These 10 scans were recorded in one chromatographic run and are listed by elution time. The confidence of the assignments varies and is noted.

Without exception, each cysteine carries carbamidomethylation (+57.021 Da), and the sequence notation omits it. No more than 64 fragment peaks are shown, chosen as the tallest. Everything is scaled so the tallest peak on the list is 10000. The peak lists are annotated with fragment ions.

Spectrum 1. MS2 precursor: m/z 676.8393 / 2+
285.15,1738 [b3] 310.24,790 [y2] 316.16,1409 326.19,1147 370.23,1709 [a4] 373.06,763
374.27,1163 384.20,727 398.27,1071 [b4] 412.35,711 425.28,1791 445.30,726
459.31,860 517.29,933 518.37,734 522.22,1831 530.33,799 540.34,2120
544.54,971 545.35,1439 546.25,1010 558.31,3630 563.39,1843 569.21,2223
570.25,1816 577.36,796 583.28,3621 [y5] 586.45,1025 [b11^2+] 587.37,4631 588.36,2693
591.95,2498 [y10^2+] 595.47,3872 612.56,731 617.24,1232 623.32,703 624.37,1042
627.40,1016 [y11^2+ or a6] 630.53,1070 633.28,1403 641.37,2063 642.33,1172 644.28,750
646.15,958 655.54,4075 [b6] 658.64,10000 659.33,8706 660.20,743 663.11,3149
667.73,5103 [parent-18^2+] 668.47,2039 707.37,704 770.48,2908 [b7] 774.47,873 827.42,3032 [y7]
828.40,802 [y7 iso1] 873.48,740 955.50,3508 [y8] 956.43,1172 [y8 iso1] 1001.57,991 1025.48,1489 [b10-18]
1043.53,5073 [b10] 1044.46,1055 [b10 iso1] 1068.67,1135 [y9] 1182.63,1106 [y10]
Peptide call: VANIKQ[+0.9840]DGSEKY
ID confidence: almost certain
Calculated monoisotopic mass: 1351.6620 Da | Share of listed intensity explained: 36% | Backbone bonds with an ion: 8 of 11 | Protein: Immunoglobulin heavy variable 3-7 (IGHV3-7, P01780) | Precursor neutral mass: 1351.664 Da

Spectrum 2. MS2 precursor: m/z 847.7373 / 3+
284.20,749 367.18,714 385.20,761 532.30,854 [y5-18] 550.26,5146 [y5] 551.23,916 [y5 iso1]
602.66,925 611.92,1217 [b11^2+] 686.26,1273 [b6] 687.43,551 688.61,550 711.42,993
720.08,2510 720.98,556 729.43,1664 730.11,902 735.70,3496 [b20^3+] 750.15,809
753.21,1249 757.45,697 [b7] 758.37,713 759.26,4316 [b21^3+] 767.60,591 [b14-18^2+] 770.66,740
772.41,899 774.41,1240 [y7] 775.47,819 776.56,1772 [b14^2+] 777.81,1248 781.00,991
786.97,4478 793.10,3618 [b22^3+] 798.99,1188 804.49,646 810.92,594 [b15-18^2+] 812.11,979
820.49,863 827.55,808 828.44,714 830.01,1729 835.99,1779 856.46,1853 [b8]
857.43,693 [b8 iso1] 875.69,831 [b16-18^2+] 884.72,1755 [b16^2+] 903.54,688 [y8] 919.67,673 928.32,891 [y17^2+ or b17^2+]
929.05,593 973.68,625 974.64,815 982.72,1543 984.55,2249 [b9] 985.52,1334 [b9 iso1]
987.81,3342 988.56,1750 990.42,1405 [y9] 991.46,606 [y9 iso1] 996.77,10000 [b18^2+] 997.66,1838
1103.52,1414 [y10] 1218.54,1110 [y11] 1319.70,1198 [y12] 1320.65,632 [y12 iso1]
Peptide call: TRQNGEAVKTHTN[+0.9840]ISESHPN[+0.9840]ATF
ID confidence: highly likely
Calculated monoisotopic mass: 2540.1892 Da | Share of listed intensity explained: 55% | Backbone bonds with an ion: 14 of 22 | Protein: Immunoglobulin heavy constant mu (IGHM, P01871) | Precursor neutral mass: 2540.190 Da

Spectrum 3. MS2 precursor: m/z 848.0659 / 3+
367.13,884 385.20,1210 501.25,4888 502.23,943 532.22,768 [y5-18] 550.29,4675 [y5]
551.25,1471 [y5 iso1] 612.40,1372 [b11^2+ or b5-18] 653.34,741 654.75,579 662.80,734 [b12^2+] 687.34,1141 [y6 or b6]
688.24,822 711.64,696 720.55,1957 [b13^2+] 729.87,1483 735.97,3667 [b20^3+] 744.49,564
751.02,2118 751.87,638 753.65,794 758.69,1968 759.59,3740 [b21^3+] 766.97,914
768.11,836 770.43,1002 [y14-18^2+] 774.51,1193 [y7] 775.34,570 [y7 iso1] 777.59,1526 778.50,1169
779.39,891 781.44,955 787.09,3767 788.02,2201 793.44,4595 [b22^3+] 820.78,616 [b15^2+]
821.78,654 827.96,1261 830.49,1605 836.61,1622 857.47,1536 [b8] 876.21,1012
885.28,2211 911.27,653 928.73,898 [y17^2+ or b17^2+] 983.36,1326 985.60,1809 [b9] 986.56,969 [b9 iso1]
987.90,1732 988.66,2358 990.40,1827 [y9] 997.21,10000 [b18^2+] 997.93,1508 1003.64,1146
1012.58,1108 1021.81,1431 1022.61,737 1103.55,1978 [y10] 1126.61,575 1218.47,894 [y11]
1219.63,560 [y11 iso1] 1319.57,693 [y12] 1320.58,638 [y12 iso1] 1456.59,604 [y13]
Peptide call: TREENGAVKTHTN[+0.9840]ISESHPN[+0.9840]ATF
ID confidence: almost certain
Calculated monoisotopic mass: 2541.1732 Da | Share of listed intensity explained: 49% | Backbone bonds with an ion: 13 of 22 | Protein: Immunoglobulin mu heavy chain (P0DOX6) | Precursor neutral mass: 2541.176 Da

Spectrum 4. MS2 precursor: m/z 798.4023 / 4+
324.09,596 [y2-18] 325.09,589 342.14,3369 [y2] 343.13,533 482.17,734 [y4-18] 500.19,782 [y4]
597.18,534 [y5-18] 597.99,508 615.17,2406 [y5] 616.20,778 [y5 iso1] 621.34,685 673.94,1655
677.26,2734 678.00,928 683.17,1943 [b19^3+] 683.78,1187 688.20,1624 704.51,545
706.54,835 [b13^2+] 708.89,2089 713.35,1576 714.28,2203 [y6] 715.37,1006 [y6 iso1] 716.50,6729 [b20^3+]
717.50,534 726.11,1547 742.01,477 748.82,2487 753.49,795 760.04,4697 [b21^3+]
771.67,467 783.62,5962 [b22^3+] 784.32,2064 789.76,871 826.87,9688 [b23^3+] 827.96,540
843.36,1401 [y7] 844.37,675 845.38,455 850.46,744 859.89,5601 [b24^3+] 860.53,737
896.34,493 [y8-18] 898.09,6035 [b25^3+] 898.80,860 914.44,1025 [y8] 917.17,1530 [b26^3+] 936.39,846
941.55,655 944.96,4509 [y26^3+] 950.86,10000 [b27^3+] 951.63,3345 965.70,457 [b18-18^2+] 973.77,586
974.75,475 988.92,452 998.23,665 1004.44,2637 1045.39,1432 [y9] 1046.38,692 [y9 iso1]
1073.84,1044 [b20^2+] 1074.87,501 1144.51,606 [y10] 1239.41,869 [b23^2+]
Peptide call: TQ[+0.9840]KTIDRLAGKPTHVNVSVVMAEVDGTCY
ID confidence: about even
Not ruled out: TQKTIDRLAGKPTHVN[+0.9840]VSVVMAEVDGTCY - less likely
Positional isomers that this scan does not fully resolve.
Precursor neutral mass: 3189.580 Da

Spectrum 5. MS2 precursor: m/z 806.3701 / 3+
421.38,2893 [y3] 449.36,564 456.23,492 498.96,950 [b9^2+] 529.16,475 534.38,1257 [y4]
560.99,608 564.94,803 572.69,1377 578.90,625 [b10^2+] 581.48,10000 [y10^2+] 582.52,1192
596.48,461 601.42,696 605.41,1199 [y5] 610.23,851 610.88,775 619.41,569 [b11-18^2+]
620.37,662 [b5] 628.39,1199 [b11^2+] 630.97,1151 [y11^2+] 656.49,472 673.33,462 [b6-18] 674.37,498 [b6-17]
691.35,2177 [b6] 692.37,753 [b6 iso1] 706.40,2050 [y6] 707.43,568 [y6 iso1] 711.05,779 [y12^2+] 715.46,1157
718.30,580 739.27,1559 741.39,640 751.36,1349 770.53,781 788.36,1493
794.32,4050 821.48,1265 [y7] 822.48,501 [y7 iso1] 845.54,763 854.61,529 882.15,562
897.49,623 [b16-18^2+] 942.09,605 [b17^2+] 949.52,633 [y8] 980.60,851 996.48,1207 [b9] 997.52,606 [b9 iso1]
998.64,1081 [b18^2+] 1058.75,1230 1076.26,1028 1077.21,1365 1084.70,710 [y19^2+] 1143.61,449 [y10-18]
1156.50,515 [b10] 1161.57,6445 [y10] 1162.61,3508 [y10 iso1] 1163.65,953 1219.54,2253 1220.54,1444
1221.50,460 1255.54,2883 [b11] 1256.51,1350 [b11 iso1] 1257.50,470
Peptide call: TFQ[+0.9840]QNASSMCVPDQDTAIRVF via the M+1 peak
ID confidence: highly likely
Calculated monoisotopic mass: 2415.0835 Da | Share of listed intensity explained: 61% | Backbone bonds with an ion: 12 of 20 | Precursor neutral mass: 2416.088 Da (M+1 peak)

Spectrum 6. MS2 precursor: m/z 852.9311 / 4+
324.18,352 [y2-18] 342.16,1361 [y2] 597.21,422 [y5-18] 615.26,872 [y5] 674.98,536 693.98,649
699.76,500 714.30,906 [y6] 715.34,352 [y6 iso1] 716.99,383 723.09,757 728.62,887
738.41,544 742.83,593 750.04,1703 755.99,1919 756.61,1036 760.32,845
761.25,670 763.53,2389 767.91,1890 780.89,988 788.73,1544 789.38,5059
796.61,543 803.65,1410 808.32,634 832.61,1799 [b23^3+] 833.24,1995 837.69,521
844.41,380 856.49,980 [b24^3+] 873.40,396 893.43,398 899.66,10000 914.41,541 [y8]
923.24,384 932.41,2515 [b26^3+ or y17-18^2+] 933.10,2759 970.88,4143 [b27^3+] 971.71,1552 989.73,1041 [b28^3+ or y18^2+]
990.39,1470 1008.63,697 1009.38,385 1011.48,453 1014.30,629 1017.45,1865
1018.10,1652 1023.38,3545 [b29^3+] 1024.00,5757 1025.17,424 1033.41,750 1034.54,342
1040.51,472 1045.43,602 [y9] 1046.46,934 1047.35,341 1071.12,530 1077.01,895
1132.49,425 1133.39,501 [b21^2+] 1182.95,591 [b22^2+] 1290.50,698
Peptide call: AFTQKTIDRLAGKPTHVN[+0.9840]VSVVMAEVDGTCY
ID confidence: more likely than not
Not ruled out: AFTQ[+0.9840]KTIDRLAGKPTHVNVSVVMAEVDGTCY - less likely; AFTQKTIDRLAGKPTHVNVSVVMAEVDGTCY via the M+1 peak - less likely
Protein: Isoform 1 of Immunoglobulin heavy constant alpha 1 (IGHA1, P01876-1) | Precursor neutral mass: 3407.695 Da

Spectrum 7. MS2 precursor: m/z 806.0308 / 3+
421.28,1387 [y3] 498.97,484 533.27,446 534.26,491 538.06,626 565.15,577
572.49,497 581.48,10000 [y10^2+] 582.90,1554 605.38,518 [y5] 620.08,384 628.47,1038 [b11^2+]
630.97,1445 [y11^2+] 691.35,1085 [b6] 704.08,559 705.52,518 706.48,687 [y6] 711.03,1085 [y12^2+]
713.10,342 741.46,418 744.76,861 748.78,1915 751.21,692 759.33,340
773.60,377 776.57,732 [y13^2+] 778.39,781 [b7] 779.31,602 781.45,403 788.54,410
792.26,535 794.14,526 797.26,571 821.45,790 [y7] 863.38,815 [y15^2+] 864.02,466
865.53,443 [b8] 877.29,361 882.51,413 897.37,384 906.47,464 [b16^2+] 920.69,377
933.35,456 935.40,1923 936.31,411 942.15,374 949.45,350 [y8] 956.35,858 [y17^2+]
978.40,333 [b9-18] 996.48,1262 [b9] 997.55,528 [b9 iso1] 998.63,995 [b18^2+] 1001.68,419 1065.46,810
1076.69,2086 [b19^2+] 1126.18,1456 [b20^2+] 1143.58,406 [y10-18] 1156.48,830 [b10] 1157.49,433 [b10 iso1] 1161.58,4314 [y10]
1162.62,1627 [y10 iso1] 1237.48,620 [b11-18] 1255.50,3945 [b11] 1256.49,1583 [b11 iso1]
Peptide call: TFQQN[+0.9840]ASSMCVPDQDTAIRVF
ID confidence: about even
Not ruled out: TFQQ[+0.9840]NASSMCVPDQDTAIRVF - less likely; TFQ[+0.9840]QNASSMCVPDQDTAIRVF - less likely
Positional isomers that this scan does not fully resolve.
Precursor neutral mass: 2415.071 Da

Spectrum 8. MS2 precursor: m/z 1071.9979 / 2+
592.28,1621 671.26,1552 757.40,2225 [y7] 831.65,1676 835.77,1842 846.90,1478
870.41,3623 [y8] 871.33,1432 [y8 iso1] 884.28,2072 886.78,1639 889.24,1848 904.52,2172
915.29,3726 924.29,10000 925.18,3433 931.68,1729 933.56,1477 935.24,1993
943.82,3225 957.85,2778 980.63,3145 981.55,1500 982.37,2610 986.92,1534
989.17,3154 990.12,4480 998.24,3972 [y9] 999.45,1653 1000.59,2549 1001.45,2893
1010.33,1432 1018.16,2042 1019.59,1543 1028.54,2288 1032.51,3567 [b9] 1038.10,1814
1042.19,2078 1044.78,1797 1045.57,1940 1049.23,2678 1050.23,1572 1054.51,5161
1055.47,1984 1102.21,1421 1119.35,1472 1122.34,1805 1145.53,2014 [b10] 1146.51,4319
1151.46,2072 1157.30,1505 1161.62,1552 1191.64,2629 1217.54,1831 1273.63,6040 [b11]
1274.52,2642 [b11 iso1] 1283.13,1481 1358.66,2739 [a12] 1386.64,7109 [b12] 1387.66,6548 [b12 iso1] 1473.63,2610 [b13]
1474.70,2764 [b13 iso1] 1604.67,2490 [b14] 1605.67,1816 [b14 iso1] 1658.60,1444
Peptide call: RTLN[+0.9840]QSSDELQLSMGNAMF
ID confidence: about even
Not ruled out: RTLNQ[+0.9840]SSDELQLSMGNAMF - less likely
Positional isomers that this scan does not fully resolve.
Protein: Alpha-1-antichymotrypsin (SERPINA3, P01011) | Precursor neutral mass: 2141.981 Da

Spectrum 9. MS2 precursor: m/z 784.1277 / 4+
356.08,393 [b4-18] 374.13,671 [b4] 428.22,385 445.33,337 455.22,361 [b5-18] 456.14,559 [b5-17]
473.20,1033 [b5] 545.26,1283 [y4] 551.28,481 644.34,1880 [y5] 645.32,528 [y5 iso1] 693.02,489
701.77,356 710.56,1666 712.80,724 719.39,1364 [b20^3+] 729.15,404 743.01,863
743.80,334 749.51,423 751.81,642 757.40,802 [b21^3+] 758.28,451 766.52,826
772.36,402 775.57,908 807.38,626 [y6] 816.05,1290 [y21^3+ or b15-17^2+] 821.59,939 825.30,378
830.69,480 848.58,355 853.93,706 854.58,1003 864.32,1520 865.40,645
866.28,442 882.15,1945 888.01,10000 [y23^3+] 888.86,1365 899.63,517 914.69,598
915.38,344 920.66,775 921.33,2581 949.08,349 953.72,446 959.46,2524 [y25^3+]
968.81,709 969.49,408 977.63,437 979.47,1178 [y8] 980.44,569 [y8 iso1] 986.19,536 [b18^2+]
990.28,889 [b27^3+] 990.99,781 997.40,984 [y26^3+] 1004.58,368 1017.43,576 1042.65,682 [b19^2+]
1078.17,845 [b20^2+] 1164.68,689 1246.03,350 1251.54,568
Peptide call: SGNDVTDISDDRFPKPPEIAN[+0.9840]GYVEHLF
ID confidence: highly likely
Not ruled out: SGNDVTDISDDRFPKPPEIANGYVEHLF via the M+1 peak - less likely
The 1 Da shift has two readings: isotope or deamidation.
Calculated monoisotopic mass: 3132.4676 Da | Share of listed intensity explained: 49% | Backbone bonds with an ion: 12 of 27 | Protein: Haptoglobin-related protein (HPR, P00739) | Precursor neutral mass: 3132.482 Da

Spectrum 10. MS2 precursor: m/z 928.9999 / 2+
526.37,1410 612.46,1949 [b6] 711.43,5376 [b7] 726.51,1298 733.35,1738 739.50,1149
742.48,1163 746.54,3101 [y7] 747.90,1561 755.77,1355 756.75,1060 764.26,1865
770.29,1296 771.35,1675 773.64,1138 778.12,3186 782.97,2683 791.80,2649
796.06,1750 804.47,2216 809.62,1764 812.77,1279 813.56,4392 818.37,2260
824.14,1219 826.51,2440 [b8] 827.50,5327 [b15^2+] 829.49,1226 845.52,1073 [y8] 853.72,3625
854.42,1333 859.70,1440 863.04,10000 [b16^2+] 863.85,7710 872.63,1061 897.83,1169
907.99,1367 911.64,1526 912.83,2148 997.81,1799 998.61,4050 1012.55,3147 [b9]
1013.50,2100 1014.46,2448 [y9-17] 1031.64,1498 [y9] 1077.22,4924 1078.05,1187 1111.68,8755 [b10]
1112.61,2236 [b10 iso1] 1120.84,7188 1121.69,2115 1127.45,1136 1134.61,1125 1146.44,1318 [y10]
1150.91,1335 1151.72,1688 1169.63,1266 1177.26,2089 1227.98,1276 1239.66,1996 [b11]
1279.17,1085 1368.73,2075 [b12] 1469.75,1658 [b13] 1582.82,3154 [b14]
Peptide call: ARVTALVN[+0.9840]WVQQ[+0.9840]TLAAN
ID confidence: highly likely
Calculated monoisotopic mass: 1855.9792 Da | Share of listed intensity explained: 37% | Backbone bonds with an ion: 11 of 16 | Protein: Chymotrypsinogen A (P00766) | Precursor neutral mass: 1855.985 Da

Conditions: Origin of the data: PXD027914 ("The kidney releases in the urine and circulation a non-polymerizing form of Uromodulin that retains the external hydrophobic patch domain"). Species: Homo sapiens. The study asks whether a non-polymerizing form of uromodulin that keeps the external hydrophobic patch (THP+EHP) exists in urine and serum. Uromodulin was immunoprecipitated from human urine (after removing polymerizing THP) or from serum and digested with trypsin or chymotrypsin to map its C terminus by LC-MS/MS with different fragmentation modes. Sample conditions: method: Orbitrap Fusion Lumos, chymotrypsin digest, CID. Protein cleavage by chymotrypsin. Fragmentation: CID. Fragment masses are of low resolution, good to about 0.5 m/z.